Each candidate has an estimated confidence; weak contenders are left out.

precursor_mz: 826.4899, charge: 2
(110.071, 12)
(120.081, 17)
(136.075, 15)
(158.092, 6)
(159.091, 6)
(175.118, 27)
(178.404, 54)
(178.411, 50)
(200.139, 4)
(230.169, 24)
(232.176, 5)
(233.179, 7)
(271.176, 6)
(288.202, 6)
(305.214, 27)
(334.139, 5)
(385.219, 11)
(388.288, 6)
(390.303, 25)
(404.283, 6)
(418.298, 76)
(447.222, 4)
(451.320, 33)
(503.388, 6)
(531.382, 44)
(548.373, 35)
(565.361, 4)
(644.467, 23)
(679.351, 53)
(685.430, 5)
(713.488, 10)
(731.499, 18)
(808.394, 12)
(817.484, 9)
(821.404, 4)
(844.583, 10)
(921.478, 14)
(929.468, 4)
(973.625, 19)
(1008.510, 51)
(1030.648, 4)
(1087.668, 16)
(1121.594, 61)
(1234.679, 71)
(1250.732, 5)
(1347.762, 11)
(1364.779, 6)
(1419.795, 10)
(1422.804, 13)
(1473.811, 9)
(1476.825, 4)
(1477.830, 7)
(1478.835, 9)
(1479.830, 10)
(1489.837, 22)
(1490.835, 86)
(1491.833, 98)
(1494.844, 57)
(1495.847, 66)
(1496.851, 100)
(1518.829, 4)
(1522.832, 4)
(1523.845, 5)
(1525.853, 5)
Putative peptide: [TMTpro]-LILSLEGGYNLR
Confidence in the match: high, 99%
Alternatives: none in contention
Mods: a TMTpro tag on the N-terminus; Chemical formula: C69[13C]7H127N17[15N]2O21; Bonds covered: 11 of 11; Organism: Homo sapiens; Neutral mass: 1650.965 Da; Residues whose order the peaks leave open: none
Peak annotations: imm Y at 136.075 | y1-NH3 at 158.092 | y1 at 175.118 | y2-NH3 at 271.176 | y2 at 288.202 | tag ion at 305.214 | y3-NH3 at 385.219 | a1 at 390.303 | b1 at 418.298 | a2 at 503.388 | b2 at 531.382 | b3 at 644.467 | y6 at 679.351 | b4-H2O at 713.488 | b4 at 731.499 | y7 at 808.394 | precursor-H2O++ at 817.484 | b5 at 844.583 | y8 at 921.478 | b6 at 973.625 | y9 at 1008.510 | b7 at 1030.648 | b8 at 1087.668 | y10 at 1121.594 | y11 at 1234.679 | b9 at 1250.732 | b10 at 1364.779

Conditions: Source species: Homo sapiens. The peptides result from digestion with trypsin. Mass spectrometer: Orbitrap Fusion Lumos. Fragmentation method: HCD.